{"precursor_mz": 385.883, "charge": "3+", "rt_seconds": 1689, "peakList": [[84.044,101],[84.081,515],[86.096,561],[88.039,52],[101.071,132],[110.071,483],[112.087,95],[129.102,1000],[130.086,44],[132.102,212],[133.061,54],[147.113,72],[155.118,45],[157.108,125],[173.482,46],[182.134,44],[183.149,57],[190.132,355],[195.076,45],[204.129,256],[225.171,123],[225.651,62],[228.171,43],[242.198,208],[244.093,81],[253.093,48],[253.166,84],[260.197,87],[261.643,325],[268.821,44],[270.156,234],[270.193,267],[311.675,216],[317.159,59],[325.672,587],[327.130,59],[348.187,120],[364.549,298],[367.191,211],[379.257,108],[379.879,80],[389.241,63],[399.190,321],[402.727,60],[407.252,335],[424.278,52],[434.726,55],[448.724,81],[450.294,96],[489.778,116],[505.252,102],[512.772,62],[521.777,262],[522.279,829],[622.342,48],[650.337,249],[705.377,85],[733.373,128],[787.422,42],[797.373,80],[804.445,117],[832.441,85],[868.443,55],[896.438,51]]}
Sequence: RLHDQM[Oxidation]VKI [0.99]
Modified residues: oxidation on M6
Elemental formula: C49H86N16O14S
Theoretical neutral mass: 1154.6230 Da
Protein: Ubiquitin conjugation factor E4 A (UBE4A, Q14139)
Location: 524-532
Species: Homo sapiens
Neutral mass: 1154.627 Da
Peak annotations: b4 at 522.28, b5^2+ at 325.67, L/I immonium at 86.10, K-17 immonium at 84.08, H immonium at 110.07, b3 at 407.25, b4^2+ at 261.64, b6^2+ at 399.19, precursor-64^3+ at 364.55, b2 at 270.19, b3^2+ at 204.13, b5 at 650.34, y1 at 132.10, a2 at 242.20, Q immonium at 101.07, b6-64 at 733.37, a3 at 379.26, b4-17 at 505.25, Q-17 immonium at 84.04, R-17 immonium at 112.09, y2 at 260.20, b7-64 at 832.44, b2-17 at 253.17, internal DQ at 244.09, b7^2+ at 448.72, precursor-18^3+ at 379.88, b6 at 797.37, b3-18 at 389.24, b8^2+ at 512.77, b5-17^2+ at 317.16, y7-18 at 868.44, D immonium at 88.04, b7 at 896.44, internal HD at 253.09, a5 at 622.34, internal VK at 228.17

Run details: The sample analysed here came from Homo sapiens. Experimental condition: run type: fraction series; strain: SK-N-MC expressing HLA-A*02:01; material: cells; health: Ewing sarcoma; treatment: interferon gamma; dose: 100 IU/mL; time: 24 h; extract: HLA class I peptides (bb7.2 immunoprecipitation); fraction: 7. The experiment did not involve protease digestion of the sample. Data were collected with HCD fragmentation on Orbitrap Fusion.